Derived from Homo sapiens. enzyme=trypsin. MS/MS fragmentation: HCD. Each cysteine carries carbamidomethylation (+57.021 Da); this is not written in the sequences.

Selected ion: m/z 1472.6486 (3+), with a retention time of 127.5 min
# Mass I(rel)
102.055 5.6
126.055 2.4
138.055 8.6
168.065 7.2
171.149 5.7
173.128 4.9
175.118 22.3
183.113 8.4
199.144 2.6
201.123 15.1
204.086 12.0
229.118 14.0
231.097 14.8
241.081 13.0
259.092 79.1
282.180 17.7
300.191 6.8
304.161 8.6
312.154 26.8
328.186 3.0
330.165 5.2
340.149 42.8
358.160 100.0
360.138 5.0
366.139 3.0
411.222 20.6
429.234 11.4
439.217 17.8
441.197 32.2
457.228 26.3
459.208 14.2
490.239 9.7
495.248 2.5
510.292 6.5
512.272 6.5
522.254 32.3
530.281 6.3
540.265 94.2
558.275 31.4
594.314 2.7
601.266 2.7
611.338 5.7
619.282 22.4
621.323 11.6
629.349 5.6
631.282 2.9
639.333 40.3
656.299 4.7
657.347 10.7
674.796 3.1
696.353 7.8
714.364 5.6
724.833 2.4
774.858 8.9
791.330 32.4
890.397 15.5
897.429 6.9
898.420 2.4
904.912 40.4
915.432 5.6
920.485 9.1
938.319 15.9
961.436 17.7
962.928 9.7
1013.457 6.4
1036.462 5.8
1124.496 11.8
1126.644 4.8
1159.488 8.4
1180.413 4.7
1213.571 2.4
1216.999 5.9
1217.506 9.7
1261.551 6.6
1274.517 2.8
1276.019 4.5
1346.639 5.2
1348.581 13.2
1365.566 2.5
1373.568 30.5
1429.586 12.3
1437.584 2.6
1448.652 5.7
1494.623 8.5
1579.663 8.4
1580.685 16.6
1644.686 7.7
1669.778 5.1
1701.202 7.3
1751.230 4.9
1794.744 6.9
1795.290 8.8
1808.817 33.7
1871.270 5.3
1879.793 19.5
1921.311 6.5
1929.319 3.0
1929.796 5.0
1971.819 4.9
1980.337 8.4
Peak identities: 175.118 is y1 +R, 304.161 is y2 +E, 490.239 is y3 +W, 619.282 is y4 +E, 791.330 is y6 +GD, 890.397 is y7 +V, 961.436 is y8 +A, 1124.496 is y9 +Y, 1261.551 is y10 +H, 631.282 is y10(2+), 1348.581 is y11 +S, 674.796 is y11(2+), 774.858 is y13(2+) +TV, 1808.817 is y15 +PY, 904.912 is y15(2+), 1159.488 is y19(2+), 1216.999 is y20(2+) +D, 1274.517 is y21(2+) +D, 1373.568 is y23(2+) +PT, 1437.584 is y24(2+) +Q, 1494.623 is y25(2+) +N, 1579.663 is y27(2+) +GL, 1701.202 is y29(2+) +NE, 1879.793 is y33(2+), 1929.319 is y34(2+) +V, 259.092 is b2 +EE, 358.160 is b3 +V, 457.228 is b4 +V, 558.275 is b5 +T, 657.347 is b6 +V, 714.364 is b7 +G, 915.432 is b9 +NS, 601.266 is y4-H2O, 1871.270 is y33-NH3(2+), 241.081 is b2-H2O, 340.149 is b3-H2O, 439.217 is b4-H2O, 540.265 is b5-H2O, 639.333 is b6-H2O, 696.353 is b7-H2O, 897.429 is b9-H2O, 898.420 is b9-NH3, 102.055 is a1, 231.097 is a2, 330.165 is a3, 429.234 is a4, 530.281 is a5, 629.349 is a6, 171.149 is int(VV-CO), 173.128 is int(VT-CO), 183.113 is int(VT-H2O), 199.144 is int(VV), 201.123 is int(VT), 229.118 is int(EV), 282.180 is int(VVT-H2O), 300.191 is int(VVT), 328.186 is int(EVV), 1217.506 is y20(2+) 13C
Call: EEVVTVGNSVNEGLNQPTDDSCFDPYTVSHYAVGDEWER at M+1 (90%)
Modifications: only the fixed ones
Chemical formula: C189H276N50O71S
Theoretical neutral mass: 4413.9244 Da
Explained intensity: 72%
Protein match: Fibronectin (FN1, P02751)
Position in protein: 2276-2314
Organism: Homo sapiens
Measured neutral mass: 4414.924 Da (M+1 peak)